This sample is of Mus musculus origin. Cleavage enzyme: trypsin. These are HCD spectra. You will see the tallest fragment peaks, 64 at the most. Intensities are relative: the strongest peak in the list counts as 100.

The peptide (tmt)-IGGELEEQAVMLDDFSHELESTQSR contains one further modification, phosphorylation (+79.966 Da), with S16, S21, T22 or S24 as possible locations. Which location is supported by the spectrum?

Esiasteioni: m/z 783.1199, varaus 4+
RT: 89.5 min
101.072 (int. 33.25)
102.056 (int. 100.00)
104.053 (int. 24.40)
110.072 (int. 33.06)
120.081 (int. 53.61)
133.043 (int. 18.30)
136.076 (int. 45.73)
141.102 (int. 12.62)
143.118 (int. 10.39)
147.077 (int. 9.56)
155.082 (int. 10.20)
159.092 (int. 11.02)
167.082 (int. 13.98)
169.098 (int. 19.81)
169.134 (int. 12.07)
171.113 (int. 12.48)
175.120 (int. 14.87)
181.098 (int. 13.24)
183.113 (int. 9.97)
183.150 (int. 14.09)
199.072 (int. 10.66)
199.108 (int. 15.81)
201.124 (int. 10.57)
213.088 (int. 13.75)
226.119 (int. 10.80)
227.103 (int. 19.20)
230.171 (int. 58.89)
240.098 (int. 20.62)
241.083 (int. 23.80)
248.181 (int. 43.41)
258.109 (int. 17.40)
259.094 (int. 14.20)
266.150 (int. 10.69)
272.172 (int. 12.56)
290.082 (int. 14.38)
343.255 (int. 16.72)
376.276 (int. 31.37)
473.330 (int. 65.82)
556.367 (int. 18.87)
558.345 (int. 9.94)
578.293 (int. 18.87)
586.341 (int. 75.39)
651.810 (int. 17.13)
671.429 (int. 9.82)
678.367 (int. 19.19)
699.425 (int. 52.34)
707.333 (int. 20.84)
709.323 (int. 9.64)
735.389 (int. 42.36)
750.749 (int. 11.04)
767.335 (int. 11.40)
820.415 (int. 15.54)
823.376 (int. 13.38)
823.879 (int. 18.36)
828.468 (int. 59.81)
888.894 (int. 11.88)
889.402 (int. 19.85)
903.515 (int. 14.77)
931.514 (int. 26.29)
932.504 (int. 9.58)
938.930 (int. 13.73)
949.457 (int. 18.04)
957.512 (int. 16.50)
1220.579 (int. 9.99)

y(5) at 578.293, y(6) at 707.333 and y(8) at 949.457: consistent with S16, not with S21. A fit to y(5) at 578.293, y(6) at 707.333 and y(8) at 949.457 is obtained with S16 and not with T22. The site that agrees with y(5) at 578.293, y(6) at 707.333 and y(8) at 949.457 is S16 and not S24. The site is S16, that is, (tmt)-IGGELEEQAVMLDDFS(ph)HELESTQSR.

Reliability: confident, 99%
Marked peaks: 101.07 -> imm(Q), 102.06 -> imm(E), 104.05 -> imm(M), 110.07 -> imm(H), 120.08 -> imm(F), 175.12 -> y(1), 230.17 -> whole tag, 343.26 -> b(1), 558.35 -> a(4), 578.29 -> y(5), 586.34 -> b(4), 651.81 -> y(11)-98^2, 671.43 -> a(5), 699.43 -> b(5), 707.33 -> y(6), 709.32 -> y(12)-98^2, 820.42 -> y(7), 823.38 -> y(14)-98^2, 823.88 -> y(14)-98^2+i, 828.47 -> b(6), 888.89 -> y(15)-98^2, 889.40 -> y(15)-98^2+i, 949.46 -> y(8), 957.51 -> b(7)